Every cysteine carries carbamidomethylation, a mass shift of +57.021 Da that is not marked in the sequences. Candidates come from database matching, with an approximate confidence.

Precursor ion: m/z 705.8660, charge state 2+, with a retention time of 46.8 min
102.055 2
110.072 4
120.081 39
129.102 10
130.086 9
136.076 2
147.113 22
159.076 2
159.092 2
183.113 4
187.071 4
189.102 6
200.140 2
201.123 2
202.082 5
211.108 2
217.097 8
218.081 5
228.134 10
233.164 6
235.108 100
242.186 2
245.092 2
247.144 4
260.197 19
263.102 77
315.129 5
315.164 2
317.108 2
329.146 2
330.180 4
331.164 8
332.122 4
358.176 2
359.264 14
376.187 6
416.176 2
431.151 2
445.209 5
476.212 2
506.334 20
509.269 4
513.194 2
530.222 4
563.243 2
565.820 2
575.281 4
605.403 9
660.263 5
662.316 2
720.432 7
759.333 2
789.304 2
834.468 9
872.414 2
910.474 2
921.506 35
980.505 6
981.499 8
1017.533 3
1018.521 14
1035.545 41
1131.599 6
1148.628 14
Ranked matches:
1. N[Deamidated]FLNSNDVFVLK (confidence 99%)
Modifications: deamidation on N1 | Molecular formula: C65H99N15O20 | Theoretical neutral mass: 1409.7191 Da | Error: -1.2 ppm | Bonds covered: 10 of 11 | Protein match: Villin-1 (VIL1, P09327) | Location: 538-549 | Organism: Homo sapiens | Residues whose order the peaks leave open: N1-F2
Peak assignments:
102.055 2 ?
110.072 4 ?
120.081 39 Imm-F
129.102 10 y1-H2O
130.086 9 y1-NH3
136.076 2 ?
147.113 22 y1
159.076 2 ?
159.092 2 ?
183.113 4 ?
187.071 4 ?
189.102 6 ?
200.140 2 internal LN-CO
201.123 2 ?
202.082 5 internal NS
211.108 2 ?
217.097 8 ?
218.081 5 ?
228.134 10 internal LN
233.164 6 ?
235.108 100 a2
242.186 2 y2-H2O
245.092 2 b2-H2O
247.144 4 internal VF
260.197 19 y2
263.102 77 b2
315.129 5 ?
315.164 2 internal LNS
317.108 2 internal SND
329.146 2 internal NDV
330.180 4 ?
331.164 8 ?
332.122 4 ?
358.176 2 b3-H2O
359.264 14 y3
376.187 6 b3
416.176 2 internal SNDV
431.151 2 internal NSND
445.209 5 ?
476.212 2 internal NDVF
506.334 20 y4
509.269 4 y9-H2O²⁺
513.194 2 ?
530.222 4 ?
563.243 2 ?
565.820 2 y10-H2O²⁺
575.281 4 ?
605.403 9 y5
660.263 5 ?
662.316 2 ?
720.432 7 y6
759.333 2 ?
789.304 2 b7-NH3
834.468 9 y7
872.414 2 ?
910.474 2 ?
921.506 35 y8
980.505 6 ?
981.499 8 ?
1017.533 3 y9-H2O
1018.521 14 y9-NH3
1035.545 41 y9
1131.599 6 y10-NH3
1148.628 14 y10

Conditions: Material from Homo sapiens was analysed. Conditions of this sample: run type: fraction series; strain: Hep3B; material: cells; health: hepatocellular carcinoma; method: Q Exactive, data-dependent LC-MS/MS; fraction: fraction 10. Peptides were fragmented with HCD.